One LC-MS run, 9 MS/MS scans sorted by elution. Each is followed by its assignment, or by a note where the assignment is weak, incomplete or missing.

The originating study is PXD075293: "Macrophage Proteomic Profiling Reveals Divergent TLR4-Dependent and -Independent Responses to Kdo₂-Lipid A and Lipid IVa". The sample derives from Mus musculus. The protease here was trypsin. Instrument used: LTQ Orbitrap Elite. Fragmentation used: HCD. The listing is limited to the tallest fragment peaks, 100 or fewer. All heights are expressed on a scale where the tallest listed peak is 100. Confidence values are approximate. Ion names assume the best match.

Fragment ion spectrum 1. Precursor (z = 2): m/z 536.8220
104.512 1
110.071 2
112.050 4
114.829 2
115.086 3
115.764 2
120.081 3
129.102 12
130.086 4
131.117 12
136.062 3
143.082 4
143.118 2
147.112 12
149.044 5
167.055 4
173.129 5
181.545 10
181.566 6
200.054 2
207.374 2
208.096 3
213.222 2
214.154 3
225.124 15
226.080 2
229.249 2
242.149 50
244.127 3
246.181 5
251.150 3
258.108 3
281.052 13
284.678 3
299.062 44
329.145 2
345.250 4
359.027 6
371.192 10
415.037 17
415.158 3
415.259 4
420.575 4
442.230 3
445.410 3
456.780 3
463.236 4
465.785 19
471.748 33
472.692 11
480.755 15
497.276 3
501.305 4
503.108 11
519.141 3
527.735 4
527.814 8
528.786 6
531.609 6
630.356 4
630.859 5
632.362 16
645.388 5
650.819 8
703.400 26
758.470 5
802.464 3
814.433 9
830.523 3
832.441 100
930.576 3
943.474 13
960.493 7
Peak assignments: y(1) = 147.11 | y(2) = 246.18 | y(3) = 345.25 | y(5) = 645.39 | y(6) = 758.47 | y(7)^2 = 415.26 | y(8) = 930.58 | y(8)^2 = 465.79 | y(9)^2 = 501.31 | b(2) = 143.08 | b(3) = 244.13 | y(1)-H2O = 129.10 | y(1)-NH3 = 130.09 | y(8)-H2O^2 = 456.78 | a(2) = 115.09 | p-H2O^2 = 527.81
Peptide matches: {"AATALK(cam)DVVK": "less likely, 30%", "AATALKD(cam)VVK": "less likely, 10%", "something else": "about even, 60%"}

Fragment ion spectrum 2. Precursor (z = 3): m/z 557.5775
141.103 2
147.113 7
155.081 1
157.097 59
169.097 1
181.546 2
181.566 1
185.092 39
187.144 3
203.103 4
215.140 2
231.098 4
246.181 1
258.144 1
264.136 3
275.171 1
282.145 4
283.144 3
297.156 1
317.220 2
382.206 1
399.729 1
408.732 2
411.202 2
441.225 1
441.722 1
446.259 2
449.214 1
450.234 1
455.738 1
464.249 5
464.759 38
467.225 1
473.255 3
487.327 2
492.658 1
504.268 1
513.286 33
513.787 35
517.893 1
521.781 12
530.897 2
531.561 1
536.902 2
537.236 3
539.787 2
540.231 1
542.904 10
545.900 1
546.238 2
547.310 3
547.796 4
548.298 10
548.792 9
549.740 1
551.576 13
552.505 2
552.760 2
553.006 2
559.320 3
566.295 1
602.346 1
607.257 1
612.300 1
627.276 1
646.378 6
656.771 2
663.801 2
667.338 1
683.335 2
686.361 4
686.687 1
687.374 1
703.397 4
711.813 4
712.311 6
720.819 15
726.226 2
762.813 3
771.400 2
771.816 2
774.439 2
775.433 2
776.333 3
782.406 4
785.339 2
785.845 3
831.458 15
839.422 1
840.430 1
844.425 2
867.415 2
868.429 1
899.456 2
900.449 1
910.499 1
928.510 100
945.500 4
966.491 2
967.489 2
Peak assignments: y(1) = 147.11 | y(5) = 559.32 | y(7)^2 = 408.73 | y(8) = 945.50 | y(8)^2 = 473.26 | y(9)^2 = 549.74 | y(10)^2 = 607.26 | y(11)^2 = 663.80 | y(12)^2 = 720.82 | y(13)^2 = 785.34 | b(2) = 231.10 | b(6) = 726.23 | b(13)^2 = 762.81 | y(7)-H2O^2 = 399.73 | y(8)-H2O^2 = 464.25 | y(12)-H2O^2 = 711.81 | y(12)-NH3^2 = 712.31 | y(13)-H2O^2 = 776.33 | a(2) = 203.10 | p-H2O^3 = 551.58 | y(13)^2 13C = 785.85
Peptide matches: {"TENLDDEEKLNNAK plus a calcium ion in place of two protons (+37.947 Da), site not determined": "about even, 40%", "something else": "about even, 60%"}

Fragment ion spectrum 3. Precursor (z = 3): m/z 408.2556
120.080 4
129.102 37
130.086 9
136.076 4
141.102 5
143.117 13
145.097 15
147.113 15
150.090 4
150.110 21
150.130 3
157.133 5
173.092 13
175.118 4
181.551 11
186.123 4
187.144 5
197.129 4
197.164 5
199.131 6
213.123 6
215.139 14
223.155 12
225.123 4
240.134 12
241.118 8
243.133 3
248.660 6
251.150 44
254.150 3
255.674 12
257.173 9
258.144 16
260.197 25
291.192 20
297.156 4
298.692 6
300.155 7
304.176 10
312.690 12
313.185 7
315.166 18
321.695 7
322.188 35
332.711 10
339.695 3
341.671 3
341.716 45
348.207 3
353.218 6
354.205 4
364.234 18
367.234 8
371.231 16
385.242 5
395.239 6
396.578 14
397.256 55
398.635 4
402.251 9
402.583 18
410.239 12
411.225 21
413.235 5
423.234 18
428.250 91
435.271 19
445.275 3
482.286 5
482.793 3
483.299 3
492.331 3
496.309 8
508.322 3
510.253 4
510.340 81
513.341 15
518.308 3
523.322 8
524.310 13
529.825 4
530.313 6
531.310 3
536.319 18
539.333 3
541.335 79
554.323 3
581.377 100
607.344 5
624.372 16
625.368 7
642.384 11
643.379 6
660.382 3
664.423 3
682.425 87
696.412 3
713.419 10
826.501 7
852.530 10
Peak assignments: y(1) = 147.11 | y(2) = 260.20 | y(3) = 397.26 | y(3)^2 = 199.13 | y(4) = 510.34 | y(4)^2 = 255.67 | y(5) = 581.38 | y(5)^2 = 291.19 | y(6) = 682.43 | y(6)^2 = 341.72 | y(8) = 852.53 | b(2) = 258.14 | b(3) = 371.23 | b(4) = 428.25 | b(5) = 541.34 | b(6) = 642.38 | b(6)^2 = 321.70 | b(7) = 713.42 | b(8) = 826.50 | b(9)^2 = 482.29 | y(1)-H2O = 129.10 | y(1)-NH3 = 130.09 | y(4)-H2O = 492.33 | y(6)-H2O^2 = 332.71 | b(2)-H2O = 240.13 | b(2)-NH3 = 241.12 | b(3)-H2O = 353.22 | b(3)-NH3 = 354.21 | b(4)-H2O = 410.24 | b(4)-NH3 = 411.23 | b(5)-H2O = 523.32 | b(5)-NH3 = 524.31 | b(6)-H2O = 624.37 | b(6)-H2O^2 = 312.69 | b(6)-NH3^2 = 313.19 | b(7)-H2O^2 = 348.21 | b(10)-H2O^2 = 529.83 | b(10)-NH3^2 = 530.31 | a(5) = 513.34 | p-H2O^3 = 402.25 | p-NH3^3 = 402.58 | internal-TA-CO = 145.10 | internal-TA = 173.09 | internal-IT-CO = 187.14 | internal-IT-H2O = 197.13 | internal-IT = 215.14 | internal-LH-CO = 223.16 | internal-EL-H2O = 225.12 | internal-EL = 243.13 | internal-LH = 251.15 | internal-ELG = 300.16 | internal-ALH = 322.19 | internal-LHI = 364.23 | internal-LGIT = 385.24 | internal-TALH = 423.23 | internal-ALHI = 435.27
Peptide matches: {"KELGITALHIK": "almost certain, 99%"}

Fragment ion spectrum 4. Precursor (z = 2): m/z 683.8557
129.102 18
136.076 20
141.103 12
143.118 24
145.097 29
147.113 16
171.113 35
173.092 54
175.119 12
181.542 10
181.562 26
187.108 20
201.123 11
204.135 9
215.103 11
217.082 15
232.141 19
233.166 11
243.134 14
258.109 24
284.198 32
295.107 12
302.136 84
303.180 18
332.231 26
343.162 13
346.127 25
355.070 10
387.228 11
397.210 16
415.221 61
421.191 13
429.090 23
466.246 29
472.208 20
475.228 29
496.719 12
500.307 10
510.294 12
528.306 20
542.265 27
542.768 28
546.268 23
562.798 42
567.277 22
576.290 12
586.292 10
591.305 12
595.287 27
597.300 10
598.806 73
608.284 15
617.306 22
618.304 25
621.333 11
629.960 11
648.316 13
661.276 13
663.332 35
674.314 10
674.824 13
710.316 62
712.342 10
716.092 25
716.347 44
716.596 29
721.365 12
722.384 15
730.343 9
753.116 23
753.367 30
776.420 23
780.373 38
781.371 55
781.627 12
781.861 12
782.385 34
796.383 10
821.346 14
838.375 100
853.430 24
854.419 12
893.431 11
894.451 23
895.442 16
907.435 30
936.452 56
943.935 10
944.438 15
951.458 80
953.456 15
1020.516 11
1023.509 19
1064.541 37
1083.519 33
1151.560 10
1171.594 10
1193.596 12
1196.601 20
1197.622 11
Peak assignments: y(1) = 147.11 | y(2) = 332.23 | y(5) = 663.33 | y(6) = 776.42 | y(7) = 936.45 | y(8) = 1083.52 | y(8)^2 = 542.27 | y(9) = 1196.60 | y(9)^2 = 598.81 | b(2) = 171.11 | b(3) = 284.20 | b(5) = 591.31 | y(1)-H2O = 129.10 | a(2) = 143.12 | y(8)^2 13C = 542.77
Peptide matches: {"AVLFC(cam)LSEDK(cam)K": "more likely than not, 65%", "AVLFC(cam)LSEDKK(cam)": "less likely, 5%", "something else": "less likely, 30%"}

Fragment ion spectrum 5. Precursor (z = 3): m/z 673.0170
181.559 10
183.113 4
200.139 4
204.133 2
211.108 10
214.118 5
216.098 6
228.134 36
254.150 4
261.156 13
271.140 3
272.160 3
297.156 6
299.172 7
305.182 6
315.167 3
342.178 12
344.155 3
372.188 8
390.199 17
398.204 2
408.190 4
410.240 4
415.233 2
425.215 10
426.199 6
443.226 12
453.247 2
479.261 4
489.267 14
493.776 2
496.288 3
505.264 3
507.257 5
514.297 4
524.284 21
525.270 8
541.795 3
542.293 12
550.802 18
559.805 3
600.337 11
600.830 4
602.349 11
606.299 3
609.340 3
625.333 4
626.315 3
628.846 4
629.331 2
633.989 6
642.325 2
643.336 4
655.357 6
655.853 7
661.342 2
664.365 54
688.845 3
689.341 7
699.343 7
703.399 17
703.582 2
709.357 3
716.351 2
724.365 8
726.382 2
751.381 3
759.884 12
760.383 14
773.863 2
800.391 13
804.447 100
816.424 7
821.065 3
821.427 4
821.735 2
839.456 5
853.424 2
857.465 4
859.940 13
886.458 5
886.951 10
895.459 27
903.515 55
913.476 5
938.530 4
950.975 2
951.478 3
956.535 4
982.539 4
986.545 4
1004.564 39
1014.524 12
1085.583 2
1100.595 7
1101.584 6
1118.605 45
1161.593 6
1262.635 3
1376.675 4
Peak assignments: none
Peptide matches: no confident match

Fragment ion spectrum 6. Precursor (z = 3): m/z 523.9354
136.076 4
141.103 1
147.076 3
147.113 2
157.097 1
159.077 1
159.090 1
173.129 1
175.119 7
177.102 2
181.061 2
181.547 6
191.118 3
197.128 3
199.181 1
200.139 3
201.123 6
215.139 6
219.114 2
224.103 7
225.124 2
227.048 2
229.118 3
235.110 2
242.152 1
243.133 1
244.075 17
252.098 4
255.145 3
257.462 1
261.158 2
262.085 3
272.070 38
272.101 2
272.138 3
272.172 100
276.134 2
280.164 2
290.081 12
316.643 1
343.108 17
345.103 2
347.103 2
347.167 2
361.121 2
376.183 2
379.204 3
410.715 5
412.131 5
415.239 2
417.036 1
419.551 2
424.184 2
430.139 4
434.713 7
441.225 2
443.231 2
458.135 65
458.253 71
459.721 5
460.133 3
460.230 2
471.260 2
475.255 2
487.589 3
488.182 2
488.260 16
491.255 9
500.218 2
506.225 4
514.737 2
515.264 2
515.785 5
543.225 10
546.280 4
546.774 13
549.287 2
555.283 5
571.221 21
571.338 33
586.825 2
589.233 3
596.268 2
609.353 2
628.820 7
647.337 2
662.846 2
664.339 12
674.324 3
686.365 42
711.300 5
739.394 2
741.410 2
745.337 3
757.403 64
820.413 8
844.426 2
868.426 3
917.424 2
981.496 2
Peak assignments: y(1) = 175.12 | y(4) = 596.27 | y(6) = 868.43 | y(6)^2 = 434.71 | y(7) = 981.50 | y(7)^2 = 491.26 | y(8)^2 = 555.28 | y(9)^2 = 628.82 | y(10)^2 = 664.34 | b(2) = 243.13 | y(8)-H2O^2 = 546.28 | y(8)-NH3^2 = 546.77 | b(2)-H2O = 225.12 | b(4)-H2O = 443.23 | a(2) = 215.14 | immonium Y = 136.08
Peptide matches: {"ELAFQISK(cam)EYER": "less likely, 35%", "something else": "more likely than not, 65%"}

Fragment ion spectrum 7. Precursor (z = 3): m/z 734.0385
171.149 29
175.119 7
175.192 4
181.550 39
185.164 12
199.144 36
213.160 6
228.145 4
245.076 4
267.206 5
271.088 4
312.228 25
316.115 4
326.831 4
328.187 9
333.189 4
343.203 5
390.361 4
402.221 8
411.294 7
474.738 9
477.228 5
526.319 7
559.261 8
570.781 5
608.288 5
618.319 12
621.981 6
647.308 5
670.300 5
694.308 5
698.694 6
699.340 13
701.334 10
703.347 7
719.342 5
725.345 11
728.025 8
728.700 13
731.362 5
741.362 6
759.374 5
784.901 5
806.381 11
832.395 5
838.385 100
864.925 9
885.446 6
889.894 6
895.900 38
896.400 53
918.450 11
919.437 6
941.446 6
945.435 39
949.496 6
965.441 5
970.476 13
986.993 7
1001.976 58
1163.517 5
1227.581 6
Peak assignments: y(1) = 175.12 | y(3) = 333.19 | y(6) = 618.32 | y(7)^2 = 402.22 | y(8) = 918.45 | y(16)^2 = 864.93 | y(18)^2 = 986.99 | b(2) = 228.15 | b(7) = 741.36 | b(13)^2 = 699.34 | p-H2O^3 = 728.03
Peptide matches: {"ARPFPDGLAEDIDK(cam)GEVSAR": "less likely, 30%", "ARPFPDGLAEDIDKGE(cam)VSAR": "less likely, 5%", "something else": "more likely than not, 65%"}

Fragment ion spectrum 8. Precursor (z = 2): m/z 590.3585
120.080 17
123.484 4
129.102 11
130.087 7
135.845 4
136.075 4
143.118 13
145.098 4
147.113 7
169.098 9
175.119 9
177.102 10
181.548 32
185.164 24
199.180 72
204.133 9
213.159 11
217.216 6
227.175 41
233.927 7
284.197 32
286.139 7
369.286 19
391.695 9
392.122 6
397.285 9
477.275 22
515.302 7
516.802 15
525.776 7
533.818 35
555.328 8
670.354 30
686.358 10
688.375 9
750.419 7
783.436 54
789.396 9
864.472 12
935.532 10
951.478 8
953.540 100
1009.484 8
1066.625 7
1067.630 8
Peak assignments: y(1) = 147.11 | y(4) = 555.33 | y(5) = 670.35 | y(6) = 783.44 | y(8) = 953.54 | y(8)^2 = 477.28 | y(9) = 1066.63 | y(9)^2 = 533.82 | b(2) = 227.18 | b(3) = 284.20 | b(4) = 397.29 | y(1)-H2O = 129.10 | y(1)-NH3 = 130.09 | y(8)-H2O = 935.53 | a(2) = 199.18 | a(4) = 369.29 | y(9) 13C = 1067.63
Peptide matches: {"ILGLLDTH(cam)LK": "more likely than not, 70%", "something else": "less likely, 30%"}

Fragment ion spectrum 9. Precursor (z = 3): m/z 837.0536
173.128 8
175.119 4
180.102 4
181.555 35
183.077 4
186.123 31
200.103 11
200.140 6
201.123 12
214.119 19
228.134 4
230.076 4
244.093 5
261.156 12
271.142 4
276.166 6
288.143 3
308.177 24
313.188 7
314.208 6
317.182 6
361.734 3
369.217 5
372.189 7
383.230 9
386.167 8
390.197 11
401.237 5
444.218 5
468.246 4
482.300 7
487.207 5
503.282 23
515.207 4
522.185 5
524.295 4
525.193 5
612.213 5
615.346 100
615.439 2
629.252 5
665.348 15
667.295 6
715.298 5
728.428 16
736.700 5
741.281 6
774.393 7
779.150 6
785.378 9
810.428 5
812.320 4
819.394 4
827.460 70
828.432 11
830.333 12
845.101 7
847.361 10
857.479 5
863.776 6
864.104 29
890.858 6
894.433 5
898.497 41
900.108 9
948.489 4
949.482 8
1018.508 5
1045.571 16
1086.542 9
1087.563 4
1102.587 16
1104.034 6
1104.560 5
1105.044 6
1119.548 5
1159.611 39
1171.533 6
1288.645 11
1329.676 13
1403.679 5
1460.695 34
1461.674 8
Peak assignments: y(1) = 175.12 | y(2) = 276.17 | y(5) = 615.35 | y(5)^2 = 308.18 | y(6) = 728.43 | y(7) = 857.48 | y(9) = 1086.54 | b(2) = 201.12 | b(3) = 314.21 | b(4) = 401.24 | y(3)-H2O^2 = 186.12 | b(4)-H2O = 383.23 | b(5)-H2O = 482.30 | a(2) = 173.13
Peptide matches: {"SLLSVSSGM(ox)EGDNEDNEIPEITR selected as M+1": "highly likely, 90%"}